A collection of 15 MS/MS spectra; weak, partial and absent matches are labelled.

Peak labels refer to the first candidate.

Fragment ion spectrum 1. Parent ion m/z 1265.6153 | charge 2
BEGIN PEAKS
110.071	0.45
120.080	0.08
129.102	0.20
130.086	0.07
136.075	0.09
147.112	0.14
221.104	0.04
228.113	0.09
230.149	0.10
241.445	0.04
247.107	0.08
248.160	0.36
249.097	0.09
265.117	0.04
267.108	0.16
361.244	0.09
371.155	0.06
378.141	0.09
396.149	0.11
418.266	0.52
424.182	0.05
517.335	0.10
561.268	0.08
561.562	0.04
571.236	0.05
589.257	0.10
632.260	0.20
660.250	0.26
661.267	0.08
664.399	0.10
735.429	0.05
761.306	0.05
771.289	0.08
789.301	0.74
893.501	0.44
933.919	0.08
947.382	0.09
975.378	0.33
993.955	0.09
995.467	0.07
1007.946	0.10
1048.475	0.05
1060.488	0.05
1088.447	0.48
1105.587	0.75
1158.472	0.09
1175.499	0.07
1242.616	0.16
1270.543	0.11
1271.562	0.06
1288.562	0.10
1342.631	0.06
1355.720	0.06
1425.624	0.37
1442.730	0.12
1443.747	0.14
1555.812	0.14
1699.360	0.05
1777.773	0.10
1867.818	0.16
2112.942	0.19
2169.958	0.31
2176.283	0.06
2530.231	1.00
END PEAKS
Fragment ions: 147.112 is y(1) +K; 248.160 is y(2) +T; 361.244 is y(3) +I; 418.266 is y(4) +G; 1555.812 is y(15); 265.117 is b(2) +YT; 660.250 is b(5) +EEH; 789.301 is b(6) +E; 975.378 is b(7) +W; 2112.942 is b(18); 2169.958 is b(19) +G; 129.102 is y(1)-18; 130.086 is y(1)-17; 230.149 is y(2)-18; 247.107 is b(2)-18; 771.289 is b(6)-18; 632.260 is a(5); 761.306 is a(6); 947.382 is a(7); 371.155 is PDGT internal; 378.141 is EEH-18 internal; 396.149 is EEH internal; 589.257 is PDGTAF internal; 110.071 is imm(H); 120.080 is imm(F); 136.075 is imm(Y)
Candidates:
#1 YTEEHEWVSLHPDGTAFIGITK (fairly confident, 90%)

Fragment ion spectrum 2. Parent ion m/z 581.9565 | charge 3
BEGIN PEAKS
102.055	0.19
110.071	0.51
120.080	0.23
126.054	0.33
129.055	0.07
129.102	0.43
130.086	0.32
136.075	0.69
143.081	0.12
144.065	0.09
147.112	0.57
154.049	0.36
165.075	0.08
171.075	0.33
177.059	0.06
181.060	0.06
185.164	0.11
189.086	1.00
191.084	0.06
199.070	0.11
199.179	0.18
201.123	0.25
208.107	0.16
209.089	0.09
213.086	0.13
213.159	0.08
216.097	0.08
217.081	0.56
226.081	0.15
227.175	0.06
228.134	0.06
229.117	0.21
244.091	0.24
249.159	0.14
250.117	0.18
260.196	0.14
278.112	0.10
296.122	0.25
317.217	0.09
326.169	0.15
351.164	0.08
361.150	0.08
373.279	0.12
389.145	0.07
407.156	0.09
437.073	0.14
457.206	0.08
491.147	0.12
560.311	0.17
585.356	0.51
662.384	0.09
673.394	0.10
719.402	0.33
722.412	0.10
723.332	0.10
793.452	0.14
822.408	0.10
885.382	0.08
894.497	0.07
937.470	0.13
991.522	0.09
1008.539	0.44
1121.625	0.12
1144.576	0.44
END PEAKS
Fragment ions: 147.112 is y(1) +K; 260.196 is y(2) +L; 373.279 is y(3) +L; 585.356 is y(5) +PD; 722.412 is y(6) +H; 793.452 is y(7) +A; 894.497 is y(8) +T; 1008.539 is y(9) +N; 1121.625 is y(10) +I; 217.081 is b(2) +SE; 129.102 is y(1)-18; 130.086 is y(1)-17; 991.522 is y(9)-17; 199.070 is b(2)-18; 189.086 is a(2); 199.179 is LL-28 internal; 201.123 is DL-28 internal; 213.086 is PD internal; 216.097 is NT internal; 226.081 is EN-18 internal; 227.175 is LL internal; 228.134 is IN internal; 229.117 is DL internal; 244.091 is EN internal; 250.117 is NY-28 internal; 278.112 is NY internal; 326.169 is PDL internal; 389.145 is ENY-18 internal; 407.156 is ENY internal; 102.055 is imm(E); 110.071 is imm(H); 136.075 is imm(Y)
Candidates:
#1 SEENYINTAHPDLLK (confident, 99%)

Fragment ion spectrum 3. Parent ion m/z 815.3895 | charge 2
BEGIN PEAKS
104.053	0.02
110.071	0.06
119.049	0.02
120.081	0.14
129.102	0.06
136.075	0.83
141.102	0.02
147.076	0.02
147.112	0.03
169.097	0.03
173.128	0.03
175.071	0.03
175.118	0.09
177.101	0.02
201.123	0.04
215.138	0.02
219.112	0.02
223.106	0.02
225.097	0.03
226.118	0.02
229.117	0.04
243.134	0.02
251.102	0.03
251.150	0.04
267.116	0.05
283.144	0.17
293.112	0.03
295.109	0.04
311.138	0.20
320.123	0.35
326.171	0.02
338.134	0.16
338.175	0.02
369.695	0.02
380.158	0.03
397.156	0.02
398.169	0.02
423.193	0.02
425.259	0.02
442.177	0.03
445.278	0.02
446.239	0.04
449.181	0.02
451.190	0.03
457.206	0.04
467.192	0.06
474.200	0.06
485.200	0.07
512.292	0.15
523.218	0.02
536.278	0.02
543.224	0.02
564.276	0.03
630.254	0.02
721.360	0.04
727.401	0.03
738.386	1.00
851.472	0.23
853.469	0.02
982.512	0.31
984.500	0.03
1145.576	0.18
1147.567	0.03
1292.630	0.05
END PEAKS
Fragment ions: 175.118 is y(1) +R; 425.259 is y(3) +HI; 512.292 is y(4) +S; 738.386 is y(6) +PE; 369.695 is y(6)^2; 851.472 is y(7) +I; 982.512 is y(8) +M; 1145.576 is y(9) +Y; 1292.630 is y(10) +F; 175.071 is b(2) +SS; 338.134 is b(3) +Y; 485.200 is b(4) +F; 721.360 is y(6)-17; 320.123 is b(3)-18; 467.192 is b(4)-18; 630.254 is b(5)-18; 147.076 is a(2); 457.206 is a(4); 223.106 is SY-28 internal; 225.097 is SH internal; 251.102 is SY internal; 251.150 is HI internal; 267.116 is YM-28 internal; 283.144 is YF-28 internal; 295.109 is YM internal; 311.138 is YF internal; 380.158 is SYF-18 internal; 398.169 is SYF internal; 442.177 is FYM internal; 451.190 is PESH internal; 474.200 is YFY internal; 564.276 is PESHI internal; 104.053 is imm(M); 110.071 is imm(H); 120.081 is imm(F); 136.075 is imm(Y)
Candidates:
#1 SSYFYMIPESHIR (confident, 99%)

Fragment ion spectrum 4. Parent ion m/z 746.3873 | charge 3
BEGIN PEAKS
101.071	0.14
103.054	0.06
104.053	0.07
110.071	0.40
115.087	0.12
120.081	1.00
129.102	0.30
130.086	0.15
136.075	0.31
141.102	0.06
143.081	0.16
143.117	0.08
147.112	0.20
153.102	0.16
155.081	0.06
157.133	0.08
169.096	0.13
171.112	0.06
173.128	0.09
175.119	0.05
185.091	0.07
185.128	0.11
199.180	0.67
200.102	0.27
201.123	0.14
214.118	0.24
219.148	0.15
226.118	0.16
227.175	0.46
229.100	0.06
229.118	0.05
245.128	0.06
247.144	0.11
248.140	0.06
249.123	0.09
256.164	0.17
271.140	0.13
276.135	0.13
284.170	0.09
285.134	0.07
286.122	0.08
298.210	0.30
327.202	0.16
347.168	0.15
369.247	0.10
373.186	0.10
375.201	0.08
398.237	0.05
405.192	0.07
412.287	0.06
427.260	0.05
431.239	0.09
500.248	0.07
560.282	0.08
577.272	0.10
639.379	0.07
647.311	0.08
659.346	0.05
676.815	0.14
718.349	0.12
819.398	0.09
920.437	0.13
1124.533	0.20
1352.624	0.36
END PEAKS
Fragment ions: 147.112 is y(1) +K; 284.170 is y(2) +H; 431.239 is y(3) +F; 647.311 is y(5) +TD; 718.349 is y(6) +A; 819.398 is y(7) +T; 920.437 is y(8) +T; 1124.533 is y(10) +GF; 1352.624 is y(12) +PM; 676.815 is y(12)^2; 227.175 is b(2) +LL; 298.210 is b(3) +A; 369.247 is b(4) +A; 639.379 is b(7) +AAQ; 129.102 is y(1)-18; 130.086 is y(1)-17; 199.180 is a(2); 115.087 is AA-28 internal; 143.081 is AA internal; 157.133 is LA-28 internal; 185.128 is LA internal; 200.102 is AQ internal; 214.118 is AAA internal; 219.148 is FV-28 internal; 229.100 is PM internal; 247.144 is FV internal; 248.140 is QF-28 internal; 249.123 is FT internal; 256.164 is LAA internal; 271.140 is AAQ internal; 276.135 is QF internal; 285.134 is FH internal; 286.122 is PMG internal; 327.202 is LAAA internal; 347.168 is AQF internal; 375.201 is QFV internal; 101.071 is imm(Q); 104.053 is imm(M); 110.071 is imm(H); 120.081 is imm(F)
Candidates:
#1 LLAAAAQFVPMGFTTATDFHK (confident, 99%)

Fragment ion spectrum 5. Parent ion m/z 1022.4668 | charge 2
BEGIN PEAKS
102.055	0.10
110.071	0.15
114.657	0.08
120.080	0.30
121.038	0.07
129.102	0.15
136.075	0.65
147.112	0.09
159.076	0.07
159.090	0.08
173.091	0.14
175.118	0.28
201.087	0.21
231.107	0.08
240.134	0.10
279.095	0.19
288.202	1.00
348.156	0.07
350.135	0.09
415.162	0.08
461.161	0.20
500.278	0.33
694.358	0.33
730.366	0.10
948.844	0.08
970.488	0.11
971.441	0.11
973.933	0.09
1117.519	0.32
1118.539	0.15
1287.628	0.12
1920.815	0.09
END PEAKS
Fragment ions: 175.118 is y(1) +R; 288.202 is y(2) +L; 500.278 is y(4) +PD; 694.358 is y(6) +GH; 1117.519 is y(9) +FFE; 1287.628 is y(11) +GI; 201.087 is b(2) +EA; 461.161 is b(4)-18; 102.055 is a(1); 173.091 is a(2); 279.095 is YD internal; 350.135 is AYD internal; 110.071 is imm(H); 120.080 is imm(F); 136.075 is imm(Y)
Candidates:
#1 EAYDMFGIFFEGHPDLR (fairly confident, 90%)

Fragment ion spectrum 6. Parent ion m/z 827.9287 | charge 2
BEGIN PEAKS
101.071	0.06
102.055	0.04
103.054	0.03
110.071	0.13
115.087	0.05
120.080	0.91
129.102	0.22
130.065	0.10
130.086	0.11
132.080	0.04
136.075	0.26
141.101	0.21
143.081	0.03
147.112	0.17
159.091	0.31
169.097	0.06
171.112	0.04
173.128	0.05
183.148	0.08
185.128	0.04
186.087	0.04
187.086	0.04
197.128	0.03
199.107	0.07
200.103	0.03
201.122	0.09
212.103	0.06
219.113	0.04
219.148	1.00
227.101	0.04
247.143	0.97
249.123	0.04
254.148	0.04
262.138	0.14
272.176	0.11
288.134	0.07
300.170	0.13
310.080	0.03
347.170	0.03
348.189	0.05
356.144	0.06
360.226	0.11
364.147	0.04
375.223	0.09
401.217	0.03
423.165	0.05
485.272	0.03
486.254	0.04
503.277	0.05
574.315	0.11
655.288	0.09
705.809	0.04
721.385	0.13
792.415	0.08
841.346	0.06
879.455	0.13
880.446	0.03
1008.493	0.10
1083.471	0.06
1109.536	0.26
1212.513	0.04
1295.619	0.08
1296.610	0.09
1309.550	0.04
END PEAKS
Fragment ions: 147.112 is y(1) +K; 262.138 is y(2) +D; 375.223 is y(3) +L; 503.277 is y(4) +Q; 574.315 is y(5) +A; 721.385 is y(6) +F; 792.415 is y(7) +A; 879.455 is y(8) +S; 1008.493 is y(9) +E; 1109.536 is y(10) +T; 1295.619 is y(11) +W; 247.143 is b(2) +FV; 360.226 is b(3) +I; 129.102 is y(1)-18; 130.086 is y(1)-17; 485.272 is y(4)-18; 486.254 is y(4)-17; 219.148 is a(2); 200.103 is AQ internal; 219.113 is AF internal; 272.176 is IW-28 internal; 288.134 is WT internal; 300.170 is IW internal; 347.170 is FAQ internal; 401.217 is IWT internal; 101.071 is imm(Q); 102.055 is imm(E); 120.080 is imm(F); 159.091 is imm(W)
Candidates:
#1 FVIWTESAFAQLDK (confident, 99%)

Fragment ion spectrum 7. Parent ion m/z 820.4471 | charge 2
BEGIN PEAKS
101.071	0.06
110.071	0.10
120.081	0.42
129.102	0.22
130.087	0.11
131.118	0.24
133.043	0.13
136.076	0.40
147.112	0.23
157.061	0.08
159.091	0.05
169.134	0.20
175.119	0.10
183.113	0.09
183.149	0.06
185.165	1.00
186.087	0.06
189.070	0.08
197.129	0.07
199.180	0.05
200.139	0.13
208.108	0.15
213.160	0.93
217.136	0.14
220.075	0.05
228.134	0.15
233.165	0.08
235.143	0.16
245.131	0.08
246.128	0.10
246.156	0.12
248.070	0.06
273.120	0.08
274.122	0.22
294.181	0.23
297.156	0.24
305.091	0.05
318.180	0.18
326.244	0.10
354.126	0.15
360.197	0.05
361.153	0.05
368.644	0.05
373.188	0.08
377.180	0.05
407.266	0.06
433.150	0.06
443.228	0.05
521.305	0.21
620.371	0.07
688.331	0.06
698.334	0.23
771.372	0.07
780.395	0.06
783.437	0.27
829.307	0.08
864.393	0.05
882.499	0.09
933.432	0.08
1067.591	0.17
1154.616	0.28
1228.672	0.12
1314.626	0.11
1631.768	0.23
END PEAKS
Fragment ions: 147.112 is y(1) +K; 294.181 is y(2) +F; 407.266 is y(3) +L; 521.305 is y(4) +N; 620.371 is y(5) +V; 783.437 is y(6) +Y; 882.499 is y(7) +V; 1067.591 is y(9) +GQ; 1154.616 is y(10) +S; 1314.626 is y(11) +C[+57.0215]; 213.160 is b(2) +LV; 326.244 is b(3) +L; 129.102 is y(1)-18; 130.087 is y(1)-17; 185.165 is a(2); 186.087 is GQ internal; 200.139 is QV-28 internal; 220.075 is C[+57.0215]S-28 internal; 228.134 is QV internal; 246.128 is LC[+57.0215]-28 internal; 248.070 is C[+57.0215]S internal; 273.120 is SGQ internal; 274.122 is LC[+57.0215] internal; 305.091 is C[+57.0215]SG internal; 361.153 is LC[+57.0215]S internal; 373.188 is VLC[+57.0215] internal; 377.180 is YVN internal; 433.150 is C[+57.0215]SGQ internal; 101.071 is imm(Q); 120.081 is imm(F); 133.043 is imm(C(cam)); 136.076 is imm(Y)
Candidates:
#1 LVLC[+57.0215]SGQVYVNLFK (confident, 99%)

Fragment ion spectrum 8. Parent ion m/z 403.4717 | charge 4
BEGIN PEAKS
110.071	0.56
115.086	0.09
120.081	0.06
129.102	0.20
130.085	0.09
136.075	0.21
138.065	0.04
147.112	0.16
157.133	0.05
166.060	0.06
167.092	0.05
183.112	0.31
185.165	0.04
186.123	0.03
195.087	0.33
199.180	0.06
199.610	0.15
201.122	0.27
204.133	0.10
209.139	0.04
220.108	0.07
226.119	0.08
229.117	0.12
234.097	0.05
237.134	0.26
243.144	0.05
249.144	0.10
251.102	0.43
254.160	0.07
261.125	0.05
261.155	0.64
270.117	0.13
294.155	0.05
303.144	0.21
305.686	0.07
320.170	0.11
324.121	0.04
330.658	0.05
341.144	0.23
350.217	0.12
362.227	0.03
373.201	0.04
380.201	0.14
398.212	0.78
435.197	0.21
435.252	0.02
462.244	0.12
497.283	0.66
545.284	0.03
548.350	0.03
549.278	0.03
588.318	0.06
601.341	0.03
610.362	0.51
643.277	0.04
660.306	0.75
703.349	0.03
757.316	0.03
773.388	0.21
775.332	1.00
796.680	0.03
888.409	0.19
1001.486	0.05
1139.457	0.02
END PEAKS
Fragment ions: 147.112 is y(1) +K; 610.362 is y(5); 305.686 is y(5)^2; 362.227 is y(6)^2 +L; 588.318 is b(6); 703.349 is b(7) +D; 888.409 is b(9) +QG; 1001.486 is b(10) +L; 129.102 is y(1)-18; 130.085 is y(1)-17; 110.071 is imm(H); 120.081 is imm(F)
Candidates:
#1 AVNGVFDQGLVNLHK (fairly confident, 85%)
#2 AVNGVFDQGLVLNHK (doubtful, 5%)
These differ by one swap of neighbours.

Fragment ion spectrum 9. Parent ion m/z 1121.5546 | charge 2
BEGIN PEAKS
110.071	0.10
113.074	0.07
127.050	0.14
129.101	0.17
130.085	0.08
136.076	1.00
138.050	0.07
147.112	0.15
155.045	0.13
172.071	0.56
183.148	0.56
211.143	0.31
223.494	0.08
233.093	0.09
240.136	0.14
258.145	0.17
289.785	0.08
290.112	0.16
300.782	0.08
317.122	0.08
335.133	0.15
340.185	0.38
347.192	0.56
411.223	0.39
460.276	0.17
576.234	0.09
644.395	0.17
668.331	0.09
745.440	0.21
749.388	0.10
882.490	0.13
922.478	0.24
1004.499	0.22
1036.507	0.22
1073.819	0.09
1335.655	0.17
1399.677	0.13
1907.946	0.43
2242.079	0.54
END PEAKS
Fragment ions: 147.112 is y(1) +K; 347.192 is y(3) +AE; 460.276 is y(4) +L; 644.395 is y(6) +AL; 745.440 is y(7) +T; 882.490 is y(8) +H; 749.388 is y(13)^2; 1907.946 is y(17); 172.071 is b(2) +GN; 335.133 is b(3) +Y; 129.101 is y(1)-18; 130.085 is y(1)-17; 258.145 is y(2)-18; 155.045 is b(2)-17; 317.122 is b(3)-18; 2242.079 is precursor; 183.148 is PI-28 internal; 211.143 is PI internal; 340.185 is PIE internal; 411.223 is PIEA internal; 110.071 is imm(H); 136.076 is imm(Y)
Candidates:
#1 GNYPIEAVTM[+15.9949]MHHTALLAEK (tentative, 60%)
#2 GNYPIEAVTMM[+15.9949]HHTALLAEK (doubtful, 25%)
These differ only in where the modification sits.

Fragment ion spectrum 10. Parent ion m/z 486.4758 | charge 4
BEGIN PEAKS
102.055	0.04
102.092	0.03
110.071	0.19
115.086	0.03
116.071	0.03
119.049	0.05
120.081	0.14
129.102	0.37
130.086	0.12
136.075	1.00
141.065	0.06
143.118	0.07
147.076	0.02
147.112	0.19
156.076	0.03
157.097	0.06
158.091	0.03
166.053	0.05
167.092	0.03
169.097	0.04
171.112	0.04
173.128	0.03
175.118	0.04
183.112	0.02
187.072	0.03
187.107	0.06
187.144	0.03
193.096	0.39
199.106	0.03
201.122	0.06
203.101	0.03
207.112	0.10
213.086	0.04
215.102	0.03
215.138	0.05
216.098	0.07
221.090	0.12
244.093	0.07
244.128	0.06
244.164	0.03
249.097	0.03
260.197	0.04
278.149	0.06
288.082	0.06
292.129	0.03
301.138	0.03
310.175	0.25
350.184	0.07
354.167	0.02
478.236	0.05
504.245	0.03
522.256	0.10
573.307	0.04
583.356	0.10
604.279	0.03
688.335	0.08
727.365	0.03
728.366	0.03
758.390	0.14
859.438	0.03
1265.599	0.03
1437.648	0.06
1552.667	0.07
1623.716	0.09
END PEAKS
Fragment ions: -
Candidates: not identified

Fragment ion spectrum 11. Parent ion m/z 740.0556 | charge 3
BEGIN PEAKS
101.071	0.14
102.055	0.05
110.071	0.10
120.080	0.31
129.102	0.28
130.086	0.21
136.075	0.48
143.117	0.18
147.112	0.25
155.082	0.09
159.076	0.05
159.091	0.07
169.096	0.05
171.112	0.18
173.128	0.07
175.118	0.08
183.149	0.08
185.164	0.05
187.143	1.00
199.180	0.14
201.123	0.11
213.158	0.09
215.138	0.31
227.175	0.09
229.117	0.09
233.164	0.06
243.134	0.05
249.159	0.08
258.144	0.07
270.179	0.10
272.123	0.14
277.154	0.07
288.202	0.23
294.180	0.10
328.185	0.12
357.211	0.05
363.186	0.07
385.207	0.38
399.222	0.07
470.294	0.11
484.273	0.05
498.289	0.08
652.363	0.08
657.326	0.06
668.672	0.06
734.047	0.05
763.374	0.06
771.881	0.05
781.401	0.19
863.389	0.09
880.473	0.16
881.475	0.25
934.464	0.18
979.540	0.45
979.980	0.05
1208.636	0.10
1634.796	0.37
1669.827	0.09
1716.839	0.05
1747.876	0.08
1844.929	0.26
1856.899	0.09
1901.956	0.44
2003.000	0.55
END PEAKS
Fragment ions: -
Candidates: no confident match

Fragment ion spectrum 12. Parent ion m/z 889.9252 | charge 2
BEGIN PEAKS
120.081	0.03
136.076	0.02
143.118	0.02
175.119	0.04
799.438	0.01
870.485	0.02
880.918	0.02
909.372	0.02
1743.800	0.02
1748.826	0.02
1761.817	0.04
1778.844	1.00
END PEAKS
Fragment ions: -
Candidates: unassigned

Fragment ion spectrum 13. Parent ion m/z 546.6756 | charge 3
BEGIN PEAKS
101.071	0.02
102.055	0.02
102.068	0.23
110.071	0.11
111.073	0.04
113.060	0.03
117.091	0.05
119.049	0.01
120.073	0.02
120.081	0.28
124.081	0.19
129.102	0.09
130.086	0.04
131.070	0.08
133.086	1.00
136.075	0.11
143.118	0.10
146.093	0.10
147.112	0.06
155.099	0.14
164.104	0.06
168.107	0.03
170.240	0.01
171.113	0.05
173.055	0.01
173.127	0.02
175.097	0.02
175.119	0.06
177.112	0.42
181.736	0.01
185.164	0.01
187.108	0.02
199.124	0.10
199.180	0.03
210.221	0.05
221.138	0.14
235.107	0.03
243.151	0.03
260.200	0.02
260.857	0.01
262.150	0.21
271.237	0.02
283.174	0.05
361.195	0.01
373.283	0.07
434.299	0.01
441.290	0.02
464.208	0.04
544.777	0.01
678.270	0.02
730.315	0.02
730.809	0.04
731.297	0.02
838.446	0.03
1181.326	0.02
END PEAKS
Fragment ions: -
Candidates: no reliable match

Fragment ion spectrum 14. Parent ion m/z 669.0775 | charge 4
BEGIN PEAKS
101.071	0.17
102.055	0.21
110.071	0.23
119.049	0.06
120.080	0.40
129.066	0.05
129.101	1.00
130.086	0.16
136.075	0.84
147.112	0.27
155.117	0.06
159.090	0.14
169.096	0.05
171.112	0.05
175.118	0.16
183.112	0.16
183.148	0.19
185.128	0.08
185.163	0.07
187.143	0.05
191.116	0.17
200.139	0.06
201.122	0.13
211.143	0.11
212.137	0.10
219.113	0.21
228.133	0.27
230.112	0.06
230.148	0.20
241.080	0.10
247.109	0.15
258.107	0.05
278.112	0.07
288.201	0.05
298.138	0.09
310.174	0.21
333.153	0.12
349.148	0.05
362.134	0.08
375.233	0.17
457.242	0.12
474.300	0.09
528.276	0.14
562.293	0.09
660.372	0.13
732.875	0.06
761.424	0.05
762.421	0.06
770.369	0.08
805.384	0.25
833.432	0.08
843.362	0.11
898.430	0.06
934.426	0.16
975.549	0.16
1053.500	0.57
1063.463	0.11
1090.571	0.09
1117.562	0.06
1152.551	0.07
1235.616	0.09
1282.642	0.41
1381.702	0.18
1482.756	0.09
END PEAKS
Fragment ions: 147.112 is y(1) +K; 310.174 is y(2) +Y; 457.242 is y(3) +F; 528.276 is y(4) +A; 805.384 is y(6) +YN; 934.426 is y(7) +E; 230.148 is b(2) +TK; 129.101 is y(1)-18; 130.086 is y(1)-17; 212.137 is b(2)-18; 333.153 is NAF internal; 349.148 is YNA internal; 101.071 is imm(Q); 102.055 is imm(E); 120.080 is imm(F); 136.075 is imm(Y); 159.090 is imm(W)
Candidates:
#1 TKPLWSRNPSEVTQDEYNAFYK (fairly confident, 90%)

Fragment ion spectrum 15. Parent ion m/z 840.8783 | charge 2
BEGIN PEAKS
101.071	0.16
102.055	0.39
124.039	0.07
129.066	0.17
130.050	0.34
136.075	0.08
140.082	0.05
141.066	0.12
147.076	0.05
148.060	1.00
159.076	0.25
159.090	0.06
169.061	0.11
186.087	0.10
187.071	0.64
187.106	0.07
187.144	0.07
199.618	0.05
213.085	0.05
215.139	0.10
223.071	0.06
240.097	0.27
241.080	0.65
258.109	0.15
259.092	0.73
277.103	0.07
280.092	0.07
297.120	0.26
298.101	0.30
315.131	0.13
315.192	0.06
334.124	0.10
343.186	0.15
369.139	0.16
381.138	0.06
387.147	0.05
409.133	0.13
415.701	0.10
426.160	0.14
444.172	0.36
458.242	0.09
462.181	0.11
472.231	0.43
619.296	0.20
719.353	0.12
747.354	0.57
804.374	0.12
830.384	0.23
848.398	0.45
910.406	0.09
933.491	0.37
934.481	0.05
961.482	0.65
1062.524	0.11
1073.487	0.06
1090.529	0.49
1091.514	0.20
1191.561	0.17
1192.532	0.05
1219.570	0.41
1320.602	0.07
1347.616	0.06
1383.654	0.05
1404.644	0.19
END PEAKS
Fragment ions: 1191.561 is y(11); 1320.602 is y(12) +E; 159.076 is b(2) +TG; 141.066 is b(2)-18; 101.071 is imm(Q); 102.055 is imm(E)
Candidates:
#1 TGTTEM[+15.9949]AEDGQPGSKR (tentative, 50%)

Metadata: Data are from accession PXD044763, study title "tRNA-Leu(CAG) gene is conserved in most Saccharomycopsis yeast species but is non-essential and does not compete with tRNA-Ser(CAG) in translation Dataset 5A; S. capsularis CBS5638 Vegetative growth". Sample: Saccharomycopsis capsularis. Proteins were digested with trypsin. Instrument | Q Exactive. Peaks come from MaxQuant's processed lists, in which most multiply charged fragments are given as 1+.